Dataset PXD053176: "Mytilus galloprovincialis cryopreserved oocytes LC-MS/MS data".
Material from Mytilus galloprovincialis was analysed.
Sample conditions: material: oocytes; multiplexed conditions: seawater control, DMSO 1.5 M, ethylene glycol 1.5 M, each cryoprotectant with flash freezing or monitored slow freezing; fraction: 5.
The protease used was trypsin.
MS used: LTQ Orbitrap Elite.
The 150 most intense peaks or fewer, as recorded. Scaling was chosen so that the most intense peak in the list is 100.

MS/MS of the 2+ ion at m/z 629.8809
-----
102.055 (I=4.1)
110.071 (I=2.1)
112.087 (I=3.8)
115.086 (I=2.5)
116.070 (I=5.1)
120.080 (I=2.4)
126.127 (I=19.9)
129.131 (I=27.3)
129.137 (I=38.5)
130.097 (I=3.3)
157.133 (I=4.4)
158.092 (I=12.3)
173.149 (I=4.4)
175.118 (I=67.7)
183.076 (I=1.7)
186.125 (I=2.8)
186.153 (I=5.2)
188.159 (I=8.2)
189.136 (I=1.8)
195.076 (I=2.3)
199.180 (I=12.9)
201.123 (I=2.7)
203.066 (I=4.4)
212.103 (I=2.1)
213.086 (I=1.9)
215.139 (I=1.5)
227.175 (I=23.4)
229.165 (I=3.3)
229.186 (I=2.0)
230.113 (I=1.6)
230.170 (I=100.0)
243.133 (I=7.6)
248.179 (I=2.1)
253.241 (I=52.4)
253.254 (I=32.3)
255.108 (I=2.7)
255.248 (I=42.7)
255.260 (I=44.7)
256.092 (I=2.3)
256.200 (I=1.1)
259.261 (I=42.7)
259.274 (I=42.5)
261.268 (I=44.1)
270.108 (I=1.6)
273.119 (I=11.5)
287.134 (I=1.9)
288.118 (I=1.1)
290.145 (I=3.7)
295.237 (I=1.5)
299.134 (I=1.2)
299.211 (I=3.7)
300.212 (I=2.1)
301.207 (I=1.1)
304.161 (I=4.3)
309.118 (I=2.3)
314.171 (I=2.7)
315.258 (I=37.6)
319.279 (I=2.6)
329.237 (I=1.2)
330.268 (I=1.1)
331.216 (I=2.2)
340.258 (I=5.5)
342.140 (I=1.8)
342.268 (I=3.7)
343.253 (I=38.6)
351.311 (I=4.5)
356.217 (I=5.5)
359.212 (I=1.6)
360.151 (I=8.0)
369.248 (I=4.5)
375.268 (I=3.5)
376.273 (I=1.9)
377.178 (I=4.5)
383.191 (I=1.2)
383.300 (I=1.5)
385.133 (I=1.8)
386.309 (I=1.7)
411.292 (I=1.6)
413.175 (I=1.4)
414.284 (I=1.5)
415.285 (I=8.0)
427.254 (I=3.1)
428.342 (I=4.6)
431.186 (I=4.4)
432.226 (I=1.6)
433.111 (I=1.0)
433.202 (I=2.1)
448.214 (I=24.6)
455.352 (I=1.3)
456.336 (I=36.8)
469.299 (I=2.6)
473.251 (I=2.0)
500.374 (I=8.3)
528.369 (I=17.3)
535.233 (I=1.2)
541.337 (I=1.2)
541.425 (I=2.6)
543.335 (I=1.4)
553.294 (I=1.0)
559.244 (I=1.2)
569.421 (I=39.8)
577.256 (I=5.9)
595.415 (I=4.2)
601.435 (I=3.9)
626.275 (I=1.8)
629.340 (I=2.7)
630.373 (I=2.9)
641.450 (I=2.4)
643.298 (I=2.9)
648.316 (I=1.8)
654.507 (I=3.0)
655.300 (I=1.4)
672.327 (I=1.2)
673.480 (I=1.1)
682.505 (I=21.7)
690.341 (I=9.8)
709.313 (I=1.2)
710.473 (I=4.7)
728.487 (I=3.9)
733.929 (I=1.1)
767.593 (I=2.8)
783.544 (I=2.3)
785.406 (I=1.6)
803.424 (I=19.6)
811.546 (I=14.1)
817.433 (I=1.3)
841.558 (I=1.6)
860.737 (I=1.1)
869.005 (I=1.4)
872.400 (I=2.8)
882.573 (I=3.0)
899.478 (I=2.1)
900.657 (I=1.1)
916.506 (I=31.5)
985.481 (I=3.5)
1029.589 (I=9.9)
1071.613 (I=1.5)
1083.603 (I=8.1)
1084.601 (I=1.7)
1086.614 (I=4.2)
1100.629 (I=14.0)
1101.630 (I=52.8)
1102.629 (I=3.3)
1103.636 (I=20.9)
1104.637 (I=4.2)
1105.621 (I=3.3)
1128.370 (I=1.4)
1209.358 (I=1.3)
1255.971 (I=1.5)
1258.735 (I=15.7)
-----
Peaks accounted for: 175.118 is y1 +R, 290.145 is y2 +D, 377.178 is y3 +S, 448.214 is y4 +A, 577.256 is y5 +E, 690.341 is y6 +L, 803.424 is y7 +L, 916.506 is y8 +I, 343.253 is b1 +[TMT6plex]-I, 456.336 is b2 +I, 569.421 is b3 +L, 682.505 is b4 +L, 811.546 is b5 +E, 158.092 is y1-NH3, 273.119 is y2-NH3, 360.151 is y3-NH3, 431.186 is y4-NH3, 559.244 is y5-H2O, 672.327 is y6-H2O, 785.406 is y7-H2O, 899.478 is y8-NH3, 315.258 is a1, 428.342 is a2, 541.425 is a3, 654.507 is a4, 270.108 is internal EAS-H2O, 288.118 is internal EAS, 314.171 is internal LEA, 340.258 is internal ILL, 356.217 is internal LLE, 427.254 is internal LLEA, 469.299 is internal ILLE, 102.055 is Imm-E, 112.087 is Imm-R-NH3, 230.170 is intact tag, 126.127 is reporter, 129.131 is reporter, 129.137 is reporter
Top candidate: [TMT6plex]-IILLEASDR - 99%
Matched intensity: 46% | Bond coverage: 8 of 8 | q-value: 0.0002 | From protein: Protoporphyrinogen oxidase (MGAL_10B002553, A0A8B6GG85) | Protein's organism: Mytilus galloprovincialis | Order taken from the database: none